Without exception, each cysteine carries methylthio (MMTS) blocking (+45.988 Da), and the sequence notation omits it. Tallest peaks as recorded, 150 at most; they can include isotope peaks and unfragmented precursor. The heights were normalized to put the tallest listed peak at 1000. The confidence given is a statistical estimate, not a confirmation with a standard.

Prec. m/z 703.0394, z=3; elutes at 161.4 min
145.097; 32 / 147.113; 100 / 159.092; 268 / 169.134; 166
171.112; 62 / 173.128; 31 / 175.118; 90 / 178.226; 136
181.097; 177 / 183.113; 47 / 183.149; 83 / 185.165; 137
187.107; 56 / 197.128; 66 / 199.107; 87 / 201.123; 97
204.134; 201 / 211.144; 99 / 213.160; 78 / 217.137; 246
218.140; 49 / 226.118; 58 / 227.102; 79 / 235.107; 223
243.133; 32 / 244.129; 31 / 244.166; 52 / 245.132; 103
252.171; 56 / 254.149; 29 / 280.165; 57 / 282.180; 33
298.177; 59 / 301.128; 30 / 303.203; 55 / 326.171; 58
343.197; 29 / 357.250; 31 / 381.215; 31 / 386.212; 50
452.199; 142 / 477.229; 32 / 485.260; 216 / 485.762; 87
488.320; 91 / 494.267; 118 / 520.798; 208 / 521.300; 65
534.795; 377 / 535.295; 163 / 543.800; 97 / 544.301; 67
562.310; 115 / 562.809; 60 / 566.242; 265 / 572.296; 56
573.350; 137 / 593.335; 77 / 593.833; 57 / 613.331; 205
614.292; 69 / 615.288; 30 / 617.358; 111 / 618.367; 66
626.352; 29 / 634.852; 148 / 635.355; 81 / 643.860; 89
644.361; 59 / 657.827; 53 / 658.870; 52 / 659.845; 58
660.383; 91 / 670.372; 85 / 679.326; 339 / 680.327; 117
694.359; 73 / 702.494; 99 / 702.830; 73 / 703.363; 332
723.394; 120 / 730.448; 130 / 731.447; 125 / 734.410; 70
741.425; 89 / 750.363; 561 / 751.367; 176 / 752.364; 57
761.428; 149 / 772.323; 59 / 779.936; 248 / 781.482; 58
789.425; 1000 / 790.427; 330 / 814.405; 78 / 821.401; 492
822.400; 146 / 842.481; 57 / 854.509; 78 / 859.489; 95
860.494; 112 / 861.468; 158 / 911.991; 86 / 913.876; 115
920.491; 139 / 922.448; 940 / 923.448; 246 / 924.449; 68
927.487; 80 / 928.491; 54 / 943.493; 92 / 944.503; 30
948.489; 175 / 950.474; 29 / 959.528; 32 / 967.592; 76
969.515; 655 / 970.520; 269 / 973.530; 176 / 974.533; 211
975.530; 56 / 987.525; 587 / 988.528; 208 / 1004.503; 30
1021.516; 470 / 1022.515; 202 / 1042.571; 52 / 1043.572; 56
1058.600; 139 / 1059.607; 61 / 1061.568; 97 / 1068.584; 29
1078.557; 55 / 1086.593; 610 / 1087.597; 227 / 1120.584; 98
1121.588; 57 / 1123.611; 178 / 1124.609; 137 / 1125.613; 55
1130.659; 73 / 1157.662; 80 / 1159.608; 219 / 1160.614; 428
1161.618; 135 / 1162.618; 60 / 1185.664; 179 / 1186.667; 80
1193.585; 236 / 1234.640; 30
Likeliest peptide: RVLGFSEPTVVTAALNCVGK 99%
Modifications: only the fixed ones
Matched intensity: 61%
Cleavages seen: 14 of 19
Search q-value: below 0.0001
Protein: U4/U6 small nuclear ribonucleoprotein Prp3 (Prpf3, Q922U1)
Position in protein: 21-40
Organism: Mus musculus
Observed mass: 2106.096 Da
Marked peaks:
* 147.113 = y1
* 171.112 = internal LG
* 173.128 = internal TV-CO
* 181.097 = internal PT-H2O
* 183.113 = internal TV-H2O
* 185.165 = internal VL-CO
* 187.107 = y2-NH3
* 199.107 = internal PT
* 201.123 = internal TV
* 204.134 = y2
* 213.160 = internal VL
* 226.118 = internal TAA-H2O
* 227.102 = internal EP
* 235.107 = internal FS
* 244.129 = internal TAA
* 280.165 = internal PTV-H2O
* 298.177 = internal PTV
* 303.203 = y3
* 343.197 = internal VTAA
* 386.212 = b7-H2O++
* 452.199 = y4
* 485.260 = b9-H2O++
* 485.762 = b9-H2O++ M+1
* 494.267 = b9++
* 534.795 = b10-H2O++
* 535.295 = b10-H2O++ M+1
* 543.800 = b10++
* 544.301 = b10++ M+1
* 566.242 = y5
* 573.350 = b5
* 593.335 = b11++
* 593.833 = b11++ M+1
* 634.852 = b12-H2O++
* 635.355 = b12-H2O++ M+1
* 643.860 = b12++
* 644.361 = b12++ M+1
* 659.845 = y13++
* 660.383 = b6
* 670.372 = b13-H2O++
* 679.326 = y6
* 680.327 = y6 M+1
* 750.363 = y7
* 751.367 = y7 M+1
* 752.364 = y7 M+2
* 761.428 = a7
* 789.425 = b7
* 790.427 = b7 M+1
* 821.401 = y8
* 822.400 = y8 M+1
* 922.448 = y9
* 923.448 = y9 M+1
* 924.449 = y9 M+2
* 943.493 = b18-H2O++
* 959.528 = a9
* 969.515 = b9-H2O
* 970.520 = b9-H2O M+1
* 987.525 = b9
* 988.528 = b9 M+1
* 1021.516 = y10
* 1022.515 = y10 M+1
* 1058.600 = a10
* 1059.607 = a10 M+1
* 1068.584 = b10-H2O
* 1086.593 = b10
* 1087.597 = b10 M+1
* 1120.584 = y11
* 1121.588 = y11 M+1
* 1157.662 = a11
* 1185.664 = b11
* 1186.667 = b11 M+1

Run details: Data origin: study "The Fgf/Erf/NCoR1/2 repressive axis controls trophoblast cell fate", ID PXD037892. Sampled organism(s): Mus musculus. Recorded for this sample: strain: TSGFP trophoblast stem cell line; material: trophoblast stem cells; genotype: Tbl1x-3xFlag overexpression; treatment: PD0325901; dose: 3 µM; extract: anti-FLAG co-immunoprecipitation of nuclear extract, on-bead digest; method: Orbitrap Fusion Lumos. Enzymatic digestion was performed using trypsin. These are HCD spectra.